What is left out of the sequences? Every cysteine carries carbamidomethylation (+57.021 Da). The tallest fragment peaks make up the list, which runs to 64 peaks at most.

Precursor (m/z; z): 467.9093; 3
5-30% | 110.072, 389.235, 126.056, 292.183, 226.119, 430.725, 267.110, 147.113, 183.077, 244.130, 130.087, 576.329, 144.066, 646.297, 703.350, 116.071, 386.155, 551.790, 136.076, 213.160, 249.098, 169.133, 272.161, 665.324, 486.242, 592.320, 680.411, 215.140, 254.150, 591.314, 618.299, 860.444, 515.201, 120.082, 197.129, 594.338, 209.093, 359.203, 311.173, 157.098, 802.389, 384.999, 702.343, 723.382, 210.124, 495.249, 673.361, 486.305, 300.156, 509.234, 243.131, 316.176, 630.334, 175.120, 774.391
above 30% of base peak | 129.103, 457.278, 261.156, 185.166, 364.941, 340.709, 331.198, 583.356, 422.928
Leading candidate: [Acetyl]-TGVIEHEHPVNK
Conf.: confident
PTMs: acetylation on the N-terminus
Formula: C61H96N18O20
Error: +0.9 ppm
Matched intensity: 40%
Bond coverage: 9 of 11
Protein match: Disabled homolog 2 (DAB2, P98082)
Residues: 109-120
Species: Homo sapiens
Order not fixed by the main ion series: G2-V3, P9-V10
Explained peaks:
110.07,imm H
116.07,a(1)
129.10,y(1)-H2O
130.09,y(1)-NH3
144.07,b(1)
147.11,y(1)
183.08,b(2)-H2O
244.13,y(2)-NH3
261.16,y(2)
272.16,a(3)
300.16,b(3)
311.17,internal PVN
430.73,y(7)(2+)
457.28,y(4)
486.24,y(8)-H2O(2+)
495.25,y(8)(2+)
509.23,internal IEHE
551.79,y(9)(2+)
592.32,y(10)-H2O(2+)
594.34,y(5)
723.38,y(6)
860.44,y(7)

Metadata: Sampled organism(s): Homo sapiens. The peptides come from proteins digested with trypsin. The data were collected using HCD fragmentation.